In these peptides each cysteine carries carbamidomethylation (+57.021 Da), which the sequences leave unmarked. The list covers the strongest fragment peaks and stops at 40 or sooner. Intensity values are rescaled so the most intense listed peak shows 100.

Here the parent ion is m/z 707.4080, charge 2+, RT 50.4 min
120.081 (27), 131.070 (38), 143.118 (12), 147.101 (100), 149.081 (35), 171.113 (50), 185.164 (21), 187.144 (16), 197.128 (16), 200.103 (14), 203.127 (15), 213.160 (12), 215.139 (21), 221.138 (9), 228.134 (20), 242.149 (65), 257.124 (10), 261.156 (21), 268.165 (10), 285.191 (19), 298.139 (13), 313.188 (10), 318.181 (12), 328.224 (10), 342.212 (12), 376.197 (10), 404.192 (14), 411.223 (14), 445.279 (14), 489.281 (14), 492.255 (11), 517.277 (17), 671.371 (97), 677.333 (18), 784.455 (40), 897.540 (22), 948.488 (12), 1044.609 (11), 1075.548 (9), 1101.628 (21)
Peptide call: LGAAGFIIPEALNK
Est. probability: 0.99
Molecular formula: C66H108N16O18
Theoretical neutral mass: 1412.8028 Da
Share of listed intensity explained: 57%
Termini: one end was not made by the enzyme
Annotation: F immonium (120.081); a2 (143.118); b2 (171.113); internal GAA (200.103); internal LN (228.134); b3 (242.149); internal GAAG (257.124); y2 (261.156); a4 (285.191); internal PEA (298.139); b4 (313.188); internal GFI (318.181); internal IPEA (411.223); y4 (445.279); a6 (489.281); b6 (517.277); y6 (671.371); y7 (784.455); y8 (897.540); y9 (1044.609); y10 (1101.628)

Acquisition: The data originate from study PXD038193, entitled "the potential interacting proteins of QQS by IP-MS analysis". Source species: Arabidopsis thaliana. Experimental condition: material: anthers; time: flower stage 12-15; genotype: QQS overexpression (35S:QQS-GFP); extract: anti-GFP immunoprecipitation. Peptides were generated by digestion with trypsin. Instrument: LTQ; fragmentation: HCD.